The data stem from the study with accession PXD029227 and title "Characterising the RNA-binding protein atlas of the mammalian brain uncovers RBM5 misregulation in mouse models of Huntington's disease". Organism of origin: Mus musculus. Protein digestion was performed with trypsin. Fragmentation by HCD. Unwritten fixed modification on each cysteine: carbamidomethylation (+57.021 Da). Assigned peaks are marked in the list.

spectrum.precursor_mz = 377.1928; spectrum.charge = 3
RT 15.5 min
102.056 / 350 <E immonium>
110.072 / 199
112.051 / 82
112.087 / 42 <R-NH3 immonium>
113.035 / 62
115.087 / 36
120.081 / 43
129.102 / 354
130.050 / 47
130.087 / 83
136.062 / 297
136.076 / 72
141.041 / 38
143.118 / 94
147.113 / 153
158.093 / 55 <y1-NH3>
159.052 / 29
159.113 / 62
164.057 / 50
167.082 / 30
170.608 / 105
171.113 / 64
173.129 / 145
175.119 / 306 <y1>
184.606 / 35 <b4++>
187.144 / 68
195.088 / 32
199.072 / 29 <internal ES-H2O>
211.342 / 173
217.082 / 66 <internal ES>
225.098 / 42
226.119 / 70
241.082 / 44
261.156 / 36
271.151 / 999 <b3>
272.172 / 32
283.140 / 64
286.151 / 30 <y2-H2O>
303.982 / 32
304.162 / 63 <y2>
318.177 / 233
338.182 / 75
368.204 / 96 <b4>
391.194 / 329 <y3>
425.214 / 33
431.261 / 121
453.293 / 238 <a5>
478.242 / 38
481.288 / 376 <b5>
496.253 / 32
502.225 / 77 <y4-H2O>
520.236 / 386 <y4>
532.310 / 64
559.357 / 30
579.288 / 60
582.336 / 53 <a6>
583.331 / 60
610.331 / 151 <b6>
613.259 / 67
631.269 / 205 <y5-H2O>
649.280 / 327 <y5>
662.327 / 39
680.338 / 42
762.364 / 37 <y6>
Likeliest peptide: RGGPLEESER - 99%
PTMs: none
Molecular formula: C45H76N16O18
Monoisotopic mass: 1128.5523 Da
Error: +3.7 ppm
Species: Mus musculus
Neutral mass: 1128.557 Da
Order taken from the database: R1-G3